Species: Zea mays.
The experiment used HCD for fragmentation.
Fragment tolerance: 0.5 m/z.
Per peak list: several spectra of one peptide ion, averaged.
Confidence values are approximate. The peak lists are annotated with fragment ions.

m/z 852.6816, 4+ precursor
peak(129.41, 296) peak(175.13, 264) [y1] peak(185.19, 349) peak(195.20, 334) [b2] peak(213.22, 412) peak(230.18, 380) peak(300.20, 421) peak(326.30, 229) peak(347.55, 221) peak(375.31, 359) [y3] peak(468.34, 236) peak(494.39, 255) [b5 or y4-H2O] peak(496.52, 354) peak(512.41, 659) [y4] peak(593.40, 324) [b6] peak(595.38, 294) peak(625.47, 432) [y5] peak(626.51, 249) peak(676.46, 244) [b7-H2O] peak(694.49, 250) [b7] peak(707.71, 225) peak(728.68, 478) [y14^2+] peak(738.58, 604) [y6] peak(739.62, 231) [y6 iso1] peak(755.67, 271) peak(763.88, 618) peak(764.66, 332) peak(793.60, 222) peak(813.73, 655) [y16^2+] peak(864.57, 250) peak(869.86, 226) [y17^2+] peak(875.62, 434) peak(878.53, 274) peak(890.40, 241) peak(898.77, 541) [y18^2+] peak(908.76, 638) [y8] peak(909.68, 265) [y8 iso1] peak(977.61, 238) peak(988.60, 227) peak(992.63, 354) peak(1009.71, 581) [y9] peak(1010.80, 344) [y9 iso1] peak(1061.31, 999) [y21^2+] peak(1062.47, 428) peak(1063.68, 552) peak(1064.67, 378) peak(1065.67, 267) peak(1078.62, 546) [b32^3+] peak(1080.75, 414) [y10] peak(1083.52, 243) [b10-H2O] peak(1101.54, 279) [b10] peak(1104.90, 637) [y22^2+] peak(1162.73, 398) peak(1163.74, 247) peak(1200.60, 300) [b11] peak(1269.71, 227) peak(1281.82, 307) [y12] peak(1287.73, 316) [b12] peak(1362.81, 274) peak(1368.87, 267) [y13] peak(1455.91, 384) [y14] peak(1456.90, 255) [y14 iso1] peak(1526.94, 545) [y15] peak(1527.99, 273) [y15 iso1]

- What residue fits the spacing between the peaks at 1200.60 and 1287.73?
  For a gap of 87.13, the match is serine (S), with residue mass 87.03.

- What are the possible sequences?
    GHLGEVTC(cam)C(cam)SVSPDLGLVASSSNATGILLHSLR	99%

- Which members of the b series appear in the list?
  b2, b6, b7, b10, b11, b12 and b32.

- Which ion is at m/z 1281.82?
  At m/z 1281.82: y12, corresponding to the last 12 residues (SNATGILLHSLR), charge 1+.